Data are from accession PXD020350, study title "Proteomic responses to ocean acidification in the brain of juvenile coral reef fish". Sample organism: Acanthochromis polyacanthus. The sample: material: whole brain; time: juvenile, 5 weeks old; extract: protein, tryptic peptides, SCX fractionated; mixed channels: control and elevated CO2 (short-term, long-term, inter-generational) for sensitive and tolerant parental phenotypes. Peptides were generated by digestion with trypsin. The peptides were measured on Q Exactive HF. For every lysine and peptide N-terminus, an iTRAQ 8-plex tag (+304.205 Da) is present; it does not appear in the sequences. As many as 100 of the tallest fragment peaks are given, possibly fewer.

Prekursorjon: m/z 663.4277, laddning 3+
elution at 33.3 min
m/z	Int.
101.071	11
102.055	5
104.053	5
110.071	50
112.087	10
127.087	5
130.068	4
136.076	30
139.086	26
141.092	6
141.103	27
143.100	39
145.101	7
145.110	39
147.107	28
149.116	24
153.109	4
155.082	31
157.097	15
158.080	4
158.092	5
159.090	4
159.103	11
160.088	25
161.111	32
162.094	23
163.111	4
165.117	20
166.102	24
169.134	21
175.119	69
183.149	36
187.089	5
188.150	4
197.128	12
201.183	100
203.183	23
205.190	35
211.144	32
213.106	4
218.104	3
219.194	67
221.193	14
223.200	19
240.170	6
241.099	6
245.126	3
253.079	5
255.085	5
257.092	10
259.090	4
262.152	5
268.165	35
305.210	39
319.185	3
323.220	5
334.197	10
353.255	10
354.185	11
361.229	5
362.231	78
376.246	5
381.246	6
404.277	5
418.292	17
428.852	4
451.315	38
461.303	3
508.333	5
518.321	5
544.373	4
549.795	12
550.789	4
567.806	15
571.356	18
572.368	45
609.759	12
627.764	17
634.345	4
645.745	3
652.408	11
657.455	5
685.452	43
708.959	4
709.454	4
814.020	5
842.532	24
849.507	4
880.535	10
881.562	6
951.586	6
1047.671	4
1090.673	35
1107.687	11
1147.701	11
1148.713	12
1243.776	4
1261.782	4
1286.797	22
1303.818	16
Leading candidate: GPILPVPLGIRPVLSR
Conf.: firm, 99%
Could also be: nothing close
Error: -0.0 ppm
Share of listed intensity explained: 30%
Neutral mass: 1987.261 Da
Order not shown by the fragments: P2-I3, P5-V6, P7-G9, I10-R11, P12-L14
Peaks accounted for:
112.087: immonium R-NH3
158.092: y1-NH3
175.119: y1
245.126: y2-NH3
262.152: y2
268.165: int(PLG)
305.210: intact tag
362.231: b1
381.246: int(PLGI)
544.373: a3
571.356: y5
572.368: b3
652.408: y12²⁺
657.455: a4
685.452: b4
708.959: y13²⁺
709.454: b11²⁺
814.020: y15²⁺
880.535: y8-NH3
881.562: b6
1090.673: y10-NH3
1107.687: y10
1148.713: b9
1286.797: y12-NH3
1303.818: y12